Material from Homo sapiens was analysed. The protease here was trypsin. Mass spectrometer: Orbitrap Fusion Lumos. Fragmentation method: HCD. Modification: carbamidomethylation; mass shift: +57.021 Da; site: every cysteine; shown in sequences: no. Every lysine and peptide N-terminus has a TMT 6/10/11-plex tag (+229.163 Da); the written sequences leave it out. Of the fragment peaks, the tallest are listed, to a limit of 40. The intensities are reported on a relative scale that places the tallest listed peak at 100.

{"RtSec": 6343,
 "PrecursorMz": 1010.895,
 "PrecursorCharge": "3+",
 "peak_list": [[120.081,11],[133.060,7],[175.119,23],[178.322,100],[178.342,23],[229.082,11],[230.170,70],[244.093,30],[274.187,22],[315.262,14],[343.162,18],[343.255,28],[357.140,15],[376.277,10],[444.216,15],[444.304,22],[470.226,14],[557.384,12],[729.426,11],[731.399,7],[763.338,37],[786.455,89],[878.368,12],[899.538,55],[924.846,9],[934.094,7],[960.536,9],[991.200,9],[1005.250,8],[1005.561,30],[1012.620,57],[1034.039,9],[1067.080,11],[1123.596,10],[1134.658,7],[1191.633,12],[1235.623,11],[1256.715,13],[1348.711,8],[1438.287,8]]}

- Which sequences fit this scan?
    ITLNDLIPAFQNLLKDCEAEVR - 99%

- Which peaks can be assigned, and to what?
  imm F (120.08) | y1 (175.12) | whole tag (230.17) | y2 (274.19) | a1 (315.26) | int LND (343.16) | b1 (343.26) | b2 (444.30) | b3 (557.38) | y10++ (731.40) | y6 (763.34) | b5 (786.46) | y7 (878.37) | b6 (899.54) | b7 (1012.62) | b16++ (1134.66) | y8 (1235.62) | y9 (1348.71)

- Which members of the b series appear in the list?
  b1, b2, b3, b5, b6, b7 and b16.